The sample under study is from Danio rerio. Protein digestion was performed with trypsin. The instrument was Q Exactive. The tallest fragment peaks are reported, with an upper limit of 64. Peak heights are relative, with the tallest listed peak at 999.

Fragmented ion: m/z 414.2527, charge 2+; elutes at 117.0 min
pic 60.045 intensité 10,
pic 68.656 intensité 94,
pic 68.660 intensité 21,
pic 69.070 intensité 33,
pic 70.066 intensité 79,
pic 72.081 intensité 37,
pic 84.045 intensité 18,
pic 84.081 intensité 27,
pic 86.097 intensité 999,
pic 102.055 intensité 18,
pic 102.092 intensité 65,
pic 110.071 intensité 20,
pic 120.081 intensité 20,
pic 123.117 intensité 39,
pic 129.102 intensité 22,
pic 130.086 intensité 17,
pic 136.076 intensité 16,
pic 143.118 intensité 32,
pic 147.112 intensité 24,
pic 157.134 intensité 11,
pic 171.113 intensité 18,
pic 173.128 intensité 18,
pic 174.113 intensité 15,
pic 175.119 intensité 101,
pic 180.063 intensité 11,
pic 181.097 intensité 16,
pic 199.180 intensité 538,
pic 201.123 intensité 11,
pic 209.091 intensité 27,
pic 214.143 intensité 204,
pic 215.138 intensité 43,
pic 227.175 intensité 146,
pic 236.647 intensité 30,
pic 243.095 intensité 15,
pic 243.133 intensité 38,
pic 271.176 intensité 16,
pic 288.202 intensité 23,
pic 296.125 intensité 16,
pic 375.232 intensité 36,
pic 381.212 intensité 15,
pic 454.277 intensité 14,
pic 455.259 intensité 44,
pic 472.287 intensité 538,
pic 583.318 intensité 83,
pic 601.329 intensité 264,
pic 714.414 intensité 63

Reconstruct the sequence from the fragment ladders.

The precursor ion (m/z 414.2527, charge 2+) has a neutral mass of 826.491 Da.

The y series goes from the C-terminus, and its starting value is water plus a proton (19.018):
y1 175.119: +156.101 = R
y3 375.232: +200.113 = a gap that fits L/I + S, or T + V (order open)
y4 472.287: +97.055 = P
y5 601.329: +129.042 = E
y6 714.414: +113.085 = L/I
Remainder from the last y ion to MH+: 113.08 = L/I

So far the sequence reads LLEP<200.113>R, with masses in place of the unread parts. Leu and Ile weigh the same, so both are written L.

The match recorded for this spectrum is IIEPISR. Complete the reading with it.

200.113 Da is IS, whose residues add up to 200.116.
Whole peptide: calculated 826.491 Da, measured 826.491.

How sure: probable
Interpreted peaks: imm(S) 60.05, imm(P) 70.07, imm(E-H2O) 84.05, imm(L/I) 86.10, imm(E) 102.06, IS-CO internal 173.13, y1 175.12, a2 199.18, IS internal 201.12, IE-CO internal 215.14, b2 227.18, y4 2+ 236.65, IE internal 243.13, y3 375.23, y4-H2O 454.28, y4-NH3 455.26, y4 472.29, y5-H2O 583.32, y5 601.33, y6 714.41